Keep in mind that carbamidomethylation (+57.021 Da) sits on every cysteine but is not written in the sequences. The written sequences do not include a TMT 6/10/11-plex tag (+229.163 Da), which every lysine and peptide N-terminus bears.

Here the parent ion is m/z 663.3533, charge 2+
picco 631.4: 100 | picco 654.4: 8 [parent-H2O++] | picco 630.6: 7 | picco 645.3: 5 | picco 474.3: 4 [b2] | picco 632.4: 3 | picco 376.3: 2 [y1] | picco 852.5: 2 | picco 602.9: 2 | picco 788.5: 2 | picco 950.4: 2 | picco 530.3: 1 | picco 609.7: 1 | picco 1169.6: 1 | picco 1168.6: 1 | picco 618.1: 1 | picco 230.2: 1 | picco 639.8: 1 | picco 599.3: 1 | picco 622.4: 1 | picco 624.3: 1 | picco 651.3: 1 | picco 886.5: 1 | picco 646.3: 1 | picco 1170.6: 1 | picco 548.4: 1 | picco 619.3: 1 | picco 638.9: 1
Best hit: EDSM[+15.9949]IEK - tentative, 40%
Observed mass: 1324.692 Da

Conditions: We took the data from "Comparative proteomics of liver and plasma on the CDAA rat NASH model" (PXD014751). The sample is from Rattus norvegicus. Sample details: strain: Han Wistar (RjHan:WI); time: 12 weeks on diet; diet: CDAA and CSAA animals mixed in one TMT plex. Proteolysis: trypsin. Measured on Orbitrap Fusion Lumos (CID). Fragment m/z values are accurate only to about 0.5.